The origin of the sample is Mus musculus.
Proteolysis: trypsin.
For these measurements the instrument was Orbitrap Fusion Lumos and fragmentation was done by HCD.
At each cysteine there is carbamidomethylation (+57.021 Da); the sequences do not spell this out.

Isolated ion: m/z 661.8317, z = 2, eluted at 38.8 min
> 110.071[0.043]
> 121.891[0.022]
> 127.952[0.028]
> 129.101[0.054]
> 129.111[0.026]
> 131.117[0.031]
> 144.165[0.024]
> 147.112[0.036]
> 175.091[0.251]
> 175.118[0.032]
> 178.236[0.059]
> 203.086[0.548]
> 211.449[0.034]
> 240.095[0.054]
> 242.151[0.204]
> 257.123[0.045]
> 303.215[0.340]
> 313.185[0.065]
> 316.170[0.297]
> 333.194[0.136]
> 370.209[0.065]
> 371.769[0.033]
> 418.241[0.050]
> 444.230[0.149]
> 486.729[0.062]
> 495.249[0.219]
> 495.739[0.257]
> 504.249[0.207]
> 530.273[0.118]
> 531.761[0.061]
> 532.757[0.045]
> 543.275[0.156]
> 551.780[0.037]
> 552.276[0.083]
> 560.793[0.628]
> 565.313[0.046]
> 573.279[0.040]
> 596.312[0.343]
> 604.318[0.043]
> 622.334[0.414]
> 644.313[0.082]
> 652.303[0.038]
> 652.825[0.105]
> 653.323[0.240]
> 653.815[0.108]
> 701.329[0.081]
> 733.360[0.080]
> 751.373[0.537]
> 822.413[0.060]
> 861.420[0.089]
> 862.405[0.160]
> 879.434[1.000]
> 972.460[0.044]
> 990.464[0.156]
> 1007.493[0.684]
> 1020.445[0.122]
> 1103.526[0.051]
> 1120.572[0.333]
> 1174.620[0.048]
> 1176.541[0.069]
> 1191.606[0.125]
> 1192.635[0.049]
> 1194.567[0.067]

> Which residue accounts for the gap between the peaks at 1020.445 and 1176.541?
It works out to 156.096, which fits arginine (R) (residue mass 156.101).

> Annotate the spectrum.
y(1)-H2O = 129.101; y(1) = 147.112; a(2) = 175.091; b(2) = 203.086; LQ internal = 242.151; QQ internal = 257.123; y(2) = 303.215; ALQ internal = 313.185; b(3) = 316.170; LQQ internal = 370.209; y(3) = 418.241; b(4) = 444.230; y(8)-H2O 2+ = 495.249; y(8)-NH3 2+ = 495.739; y(8) 2+ = 504.249; y(9)-H2O 2+ = 551.780; y(9)-NH3 2+ = 552.276; y(9) 2+ = 560.793; y(4) = 565.313; y(10) 2+ = 596.312; y(5)-H2O = 604.318; y(5) = 622.334; p-H2O 2+ = 652.825; p-NH3 2+ = 653.323; b(6) = 701.329; y(6)-H2O = 733.360; y(6) = 751.373; y(7)-H2O = 861.420; y(7)-NH3 = 862.405; y(7) = 879.434; y(8)-NH3 = 990.464; y(8) = 1007.493; b(9) = 1020.445; y(9) = 1120.572; b(10) = 1176.541; y(10) = 1191.606

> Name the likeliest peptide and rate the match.
MALQQEGFDRK
Probability: 0.99